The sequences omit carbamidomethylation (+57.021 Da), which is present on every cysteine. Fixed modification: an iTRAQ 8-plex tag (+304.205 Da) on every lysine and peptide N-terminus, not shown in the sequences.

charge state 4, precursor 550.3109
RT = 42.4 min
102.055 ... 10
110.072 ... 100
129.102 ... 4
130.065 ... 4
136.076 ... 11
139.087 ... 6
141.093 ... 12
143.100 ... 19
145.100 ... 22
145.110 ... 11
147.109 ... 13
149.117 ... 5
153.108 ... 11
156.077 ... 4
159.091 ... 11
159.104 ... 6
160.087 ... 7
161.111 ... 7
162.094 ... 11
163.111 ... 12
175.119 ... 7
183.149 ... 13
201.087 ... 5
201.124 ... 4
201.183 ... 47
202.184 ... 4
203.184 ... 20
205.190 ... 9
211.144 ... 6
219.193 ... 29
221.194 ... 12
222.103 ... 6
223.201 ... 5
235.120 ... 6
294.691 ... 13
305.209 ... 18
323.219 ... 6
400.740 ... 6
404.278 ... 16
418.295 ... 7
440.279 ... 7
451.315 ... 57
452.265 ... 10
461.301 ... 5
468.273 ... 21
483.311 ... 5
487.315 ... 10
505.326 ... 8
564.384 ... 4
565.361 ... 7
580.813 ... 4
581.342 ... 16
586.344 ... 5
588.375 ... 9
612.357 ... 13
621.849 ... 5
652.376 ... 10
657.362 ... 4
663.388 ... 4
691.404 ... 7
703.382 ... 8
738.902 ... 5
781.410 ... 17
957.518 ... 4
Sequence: VTWHPLSADEGLHK
P(correct): 90%
Alternatives: none
Formula: C86[13C]14H156N26[15N]2O27 | Mass error: +1.8 ppm | Explained intensity: 34% | Bonds covered: 6 of 13 | Residues whose order the peaks leave open: H4-L6, S7-L12
Matched peaks:
102.055 ... 10 E immonium
110.072 ... 100 H immonium
129.102 ... 4 ?
130.065 ... 4 ?
136.076 ... 11 ?
139.087 ... 6 ?
141.093 ... 12 ?
143.100 ... 19 ?
145.100 ... 22 ?
145.110 ... 11 ?
147.109 ... 13 ?
149.117 ... 5 ?
153.108 ... 11 ?
156.077 ... 4 ?
159.091 ... 11 W immonium
159.104 ... 6 ?
160.087 ... 7 ?
161.111 ... 7 ?
162.094 ... 11 ?
163.111 ... 12 ?
175.119 ... 7 ?
183.149 ... 13 ?
201.087 ... 5 ?
201.124 ... 4 ?
201.183 ... 47 ?
202.184 ... 4 ?
203.184 ... 20 ?
205.190 ... 9 ?
211.144 ... 6 ?
219.193 ... 29 ?
221.194 ... 12 ?
222.103 ... 6 ?
223.201 ... 5 ?
235.120 ... 6 ?
294.691 ... 13 y2++
305.209 ... 18 whole tag
323.219 ... 6 ?
400.740 ... 6 ?
404.278 ... 16 b1
418.295 ... 7 ?
440.279 ... 7 ?
451.315 ... 57 y1
452.265 ... 10 ?
461.301 ... 5 ?
468.273 ... 21 ?
483.311 ... 5 ?
487.315 ... 10 b2-H2O
505.326 ... 8 b2
564.384 ... 4 ?
565.361 ... 7 ?
580.813 ... 4 y8++
581.342 ... 16 ?
586.344 ... 5 ?
588.375 ... 9 y2
612.357 ... 13 ?
621.849 ... 5 ?
652.376 ... 10 ?
657.362 ... 4 ?
663.388 ... 4 ?
691.404 ... 7 b3
703.382 ... 8 ?
738.902 ... 5 ?
781.410 ... 17 ?
957.518 ... 4 ?

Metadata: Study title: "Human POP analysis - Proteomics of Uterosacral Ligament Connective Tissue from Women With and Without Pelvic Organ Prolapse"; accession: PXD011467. The sample originates from Homo sapiens. The study looks for proteins that differ in uterosacral ligament connective tissue between women with pelvic organ prolapse and control women. Tissue from four prolapse patients and four controls was labelled with iTRAQ, and the labelled samples were pooled and analysed together; candidates were checked by western blot. Recorded for this sample: material: uterosacral ligament connective tissue. Digestion enzyme: trypsin. Instrument | Q Exactive.